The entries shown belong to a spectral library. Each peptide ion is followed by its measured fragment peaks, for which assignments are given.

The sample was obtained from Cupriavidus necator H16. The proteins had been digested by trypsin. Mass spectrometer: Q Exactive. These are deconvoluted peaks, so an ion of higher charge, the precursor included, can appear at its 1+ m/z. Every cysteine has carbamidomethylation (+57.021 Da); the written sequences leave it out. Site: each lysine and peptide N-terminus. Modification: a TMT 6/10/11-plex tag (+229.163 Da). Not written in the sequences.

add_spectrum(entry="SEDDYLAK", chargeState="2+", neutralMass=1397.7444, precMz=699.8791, productMz=np.array([101.072, 104.054, 110.072, 112.088, 115.087, 117.067, 120.082, 136.076, 143.119, 155.127, 173.150, 175.120, 183.150, 186.154, 188.160, 201.124, 211.145, 226.120, 229.168, 230.171, 233.070, 247.198, 273.213, 277.097, 287.196, 289.208, 301.208, 301.245, 317.204, 321.123, 365.148, 376.277, 391.166, 400.278, 418.251, 446.246, 447.314, 497.229, 541.255, 560.399, 561.274, 569.314, 585.281, 604.316, 606.871, 659.395, 676.300, 723.461, 766.445, 838.488, 839.364, 924.451, 952.447, 953.514, 1023.484, 1041.496, 1082.552, 1169.592, 1177.700, 1226.617, 1243.634, 1244.712, 1380.749, 1398.754]), y=np.array([19, 17, 34, 14, 39, 23, 45, 73, 23, 29, 85, 61, 16, 58, 14, 15, 18, 18, 15, 524, 14, 16, 21, 46, 15, 24, 28, 16, 45, 34, 22, 195, 27, 19, 19, 35, 116, 15, 73, 46, 103, 90, 457, 22, 15, 32, 254, 130, 27, 63, 121, 21, 85, 31, 49, 19, 14, 44, 23, 60, 439, 50, 59, 1000]), label=["", "", "", "", "", "", "", "Y immonium", "", "", "", "", "", "", "", "", "", "", "", "tag ion", "", "", "", "", "", "a(1)", "", "", "b(1)", "", "", "y(1)", "", "", "a(2)", "b(2)", "y(2)", "", "", "y(3)", "b(3)", "", "", "", "", "", "b(4)", "y(4)", "", "y(5)", "b(5)", "a(6)", "b(6)", "y(6)", "b(7)", "", "y(7)", "", "", "", "", "", "", "precursor"])
P(correct): 99%

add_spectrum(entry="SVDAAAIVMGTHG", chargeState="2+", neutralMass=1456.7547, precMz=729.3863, productMz=np.array([110.072, 112.088, 120.082, 136.077, 143.119, 155.083, 159.114, 167.094, 173.151, 175.120, 195.089, 213.099, 230.172, 239.115, 255.146, 272.173, 272.198, 273.214, 300.194, 301.209, 314.148, 317.204, 328.116, 329.240, 371.169, 376.277, 400.278, 420.283, 442.325, 478.787, 489.362, 499.346, 502.209, 531.300, 555.409, 598.414, 600.310, 601.276, 602.334, 654.347, 654.476, 673.373, 742.506, 744.411, 828.423, 839.557, 840.561, 857.494, 884.546, 907.489, 956.564, 978.526, 1055.523, 1087.605, 1102.674, 1115.589, 1144.628, 1231.717, 1244.628, 1245.678, 1343.807, 1370.673, 1388.683, 1395.725]), y=np.array([1000, 57, 80, 150, 57, 49, 69, 53, 75, 327, 60, 711, 536, 81, 56, 766, 61, 52, 84, 123, 111, 64, 84, 113, 116, 277, 166, 57, 107, 72, 86, 176, 125, 243, 96, 102, 99, 50, 129, 186, 59, 296, 104, 802, 59, 99, 110, 586, 55, 77, 260, 109, 64, 86, 204, 55, 62, 264, 59, 53, 51, 78, 102, 64]), label=["H immonium", "", "", "", "", "", "", "", "", "", "y(2)-H2O", "y(2)", "tag ion", "int. TH", "", "", "", "", "", "", "y(3)", "b(1)", "", "", "y(4)", "", "", "", "", "", "", "", "y(5)", "b(3)", "", "", "", "y(6)", "b(4)", "", "", "b(5)", "", "b(6)", "", "", "", "b(7)", "", "", "b(8)", "", "", "b(9)", "", "", "b(10)", "", "", "b(11)", "", "", "", ""])
P(correct): 99%

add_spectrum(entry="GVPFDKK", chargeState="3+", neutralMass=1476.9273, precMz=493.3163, productMz=np.array([101.072, 102.056, 110.072, 112.088, 117.067, 120.082, 132.081, 136.076, 144.103, 155.127, 156.124, 158.093, 167.094, 173.150, 175.120, 179.094, 186.154, 193.098, 230.171, 259.198, 287.193, 345.199, 358.266, 372.282, 376.277, 386.261, 400.277, 433.299, 447.314, 469.256, 489.362, 504.336, 578.419, 579.417, 586.415, 593.315, 662.326, 693.349, 733.537, 745.410, 761.394, 830.491, 830.565, 831.409, 831.567, 937.567, 938.565, 985.534, 985.685, 987.590, 1092.685, 1093.660, 1120.680, 1131.752, 1150.679, 1158.704, 1167.704, 1169.699, 1248.773, 1263.791, 1305.801, 1322.819, 1383.818, 1477.938]), y=np.array([26, 18, 54, 22, 27, 117, 24, 46, 42, 32, 30, 35, 21, 69, 141, 21, 50, 22, 377, 23, 154, 19, 116, 63, 170, 136, 79, 34, 33, 17, 41, 35, 40, 52, 118, 22, 32, 26, 152, 68, 17, 25, 43, 20, 62, 44, 87, 120, 346, 38, 238, 22, 34, 18, 30, 26, 108, 88, 63, 25, 48, 775, 36, 1000]), label=["", "", "", "", "", "F immonium", "", "", "", "", "", "", "", "", "", "", "", "", "tag ion", "a(1)", "b(1)", "", "a(2)", "", "y(1)", "b(2)", "", "", "", "", "", "", "", "", "", "", "", "", "y(2)", "b(5)", "", "", "", "", "", "", "", "", "", "", "y(5)", "", "", "", "", "", "", "", "", "", "", "", "", "precursor"])
P(correct): 90%

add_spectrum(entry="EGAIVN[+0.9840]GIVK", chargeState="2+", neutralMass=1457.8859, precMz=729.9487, productMz=np.array([102.056, 110.072, 120.082, 136.077, 155.083, 159.093, 173.151, 175.120, 186.154, 230.172, 273.214, 276.169, 286.117, 301.209, 315.262, 331.220, 343.256, 359.215, 376.278, 386.298, 393.235, 400.278, 414.294, 416.236, 459.279, 473.330, 475.346, 487.274, 506.319, 523.346, 568.369, 572.361, 600.357, 604.389, 605.388, 624.392, 645.452, 681.415, 689.333, 699.424, 760.481, 765.419, 774.493, 778.468, 802.414, 814.454, 859.548, 871.474, 939.481, 956.567, 984.555, 1007.521, 1045.594, 1083.624, 1136.559, 1155.613, 1243.602, 1302.662, 1303.775, 1398.728, 1414.734, 1441.736, 1458.763, 1458.892]), y=np.array([42, 353, 60, 70, 51, 35, 88, 158, 51, 621, 59, 56, 33, 229, 39, 46, 45, 70, 383, 55, 59, 44, 139, 43, 46, 37, 148, 119, 105, 64, 48, 37, 130, 33, 117, 37, 181, 60, 177, 49, 60, 38, 49, 111, 97, 154, 58, 69, 43, 33, 78, 89, 132, 49, 39, 50, 37, 55, 307, 66, 45, 69, 245, 1000]), label=["E immonium", "", "", "", "", "", "", "", "", "tag ion", "", "", "", "", "", "a(1)", "", "b(1)", "y(1)", "", "", "", "", "b(2)", "a(3)", "", "y(2)", "b(3)", "", "", "", "a(4)", "b(4)", "", "", "", "y(4)", "b(5)-H2O", "", "b(5)", "y(5)", "", "", "", "", "b(6)", "y(6)", "b(7)", "", "a(8)", "b(8)", "", "", "b(9)", "", "", "", "", "", "", "", "", "", "precursor"])
P(correct): 99%